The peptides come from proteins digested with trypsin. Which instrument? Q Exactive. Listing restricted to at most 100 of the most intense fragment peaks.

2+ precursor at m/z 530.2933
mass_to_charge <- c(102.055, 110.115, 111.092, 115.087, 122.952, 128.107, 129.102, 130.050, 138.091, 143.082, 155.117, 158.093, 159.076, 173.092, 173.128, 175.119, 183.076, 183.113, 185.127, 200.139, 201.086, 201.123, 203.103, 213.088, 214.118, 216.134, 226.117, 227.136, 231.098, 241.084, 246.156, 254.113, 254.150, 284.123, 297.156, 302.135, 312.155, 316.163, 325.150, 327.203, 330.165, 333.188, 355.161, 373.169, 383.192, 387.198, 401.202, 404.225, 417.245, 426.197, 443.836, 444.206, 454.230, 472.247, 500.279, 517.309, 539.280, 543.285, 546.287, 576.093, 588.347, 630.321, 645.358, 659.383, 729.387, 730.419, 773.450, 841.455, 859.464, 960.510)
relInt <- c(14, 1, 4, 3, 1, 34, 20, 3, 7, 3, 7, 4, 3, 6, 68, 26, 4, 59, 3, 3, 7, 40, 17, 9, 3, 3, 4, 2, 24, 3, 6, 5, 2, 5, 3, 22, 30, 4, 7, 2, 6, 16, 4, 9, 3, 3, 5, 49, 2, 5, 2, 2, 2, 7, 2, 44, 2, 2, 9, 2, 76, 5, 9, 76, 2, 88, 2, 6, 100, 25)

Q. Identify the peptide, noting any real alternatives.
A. VTEAAALASAR
Chance of being right: 0.99
Alternatives: n/a

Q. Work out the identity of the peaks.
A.
102.055,imm E
115.087,internal-AA-CO
143.082,internal-AA
158.093,y1-NH3
159.076,internal-AS
173.092,internal-EA-CO
173.128,a2
175.119,y1
183.076,internal-EA-H2O
183.113,b2-H2O
185.127,internal-AL
201.086,internal-EA
201.123,b2
203.103,internal-TE-CO
213.088,internal-TE-H2O
214.118,internal-AAA
231.098,internal-TE
246.156,y2
284.123,internal-TEA-H2O
302.135,internal-TEA
312.155,b3-H2O
316.163,y3-NH3
327.203,internal-AAAL
330.165,b3
333.188,y3
373.169,internal-TEAA
383.192,b4-H2O
387.198,y4-NH3
401.202,b4
404.225,y4
454.230,b5-H2O
500.279,y5-NH3
517.309,y5
588.347,y6
659.383,y7
730.419,y8
841.455,y9-H2O
859.464,y9
960.510,y10

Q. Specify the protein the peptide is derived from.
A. Fructose-1,6-bisphosphatase class 2 (glpX, Q03224), residues 12 to 22.

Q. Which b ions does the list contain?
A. b2, b3 and b4.

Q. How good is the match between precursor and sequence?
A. m/z calculated: 530.2933. Resulting error: 0.0 ppm.

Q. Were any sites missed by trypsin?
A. There are none.